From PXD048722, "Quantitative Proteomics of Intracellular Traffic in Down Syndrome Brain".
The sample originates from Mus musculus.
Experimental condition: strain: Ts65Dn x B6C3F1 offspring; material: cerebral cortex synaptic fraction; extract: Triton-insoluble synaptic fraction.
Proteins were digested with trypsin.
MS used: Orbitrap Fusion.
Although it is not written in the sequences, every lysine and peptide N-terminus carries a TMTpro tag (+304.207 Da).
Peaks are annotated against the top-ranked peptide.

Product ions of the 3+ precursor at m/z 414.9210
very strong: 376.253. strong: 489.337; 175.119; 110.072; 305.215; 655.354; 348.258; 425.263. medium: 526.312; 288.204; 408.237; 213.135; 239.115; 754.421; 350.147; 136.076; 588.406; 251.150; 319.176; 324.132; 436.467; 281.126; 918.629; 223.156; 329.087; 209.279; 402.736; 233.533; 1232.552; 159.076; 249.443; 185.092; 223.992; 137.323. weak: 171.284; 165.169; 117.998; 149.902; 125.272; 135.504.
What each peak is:
b1: 376.253
b2: 489.337
y1: 175.119
imm H: 110.072
cleaved tag: 305.215
y5: 655.354
a1: 348.258
y3: 425.263
y4: 526.312
y2: 288.204
y3-NH3: 408.237
y3^2: 213.135
internal-TH: 239.115
y6: 754.421
b3: 588.406
internal-HL: 251.150
y5-H2O^2: 319.176
internal-HL-CO: 223.156
Proposed peptide: ALVETHLR
Assignment confidence: 99%
Mods: only the fixed ones
Elemental formula: C49[13C]7H96N14[15N]2O15
Monoisotopic mass: 1241.7417 Da
Precursor error: -0.4 ppm
Bonds covered: 7 of 7
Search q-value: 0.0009
Taxon: Mus musculus
Neutral mass: 1241.741 Da
Order taken from the database: none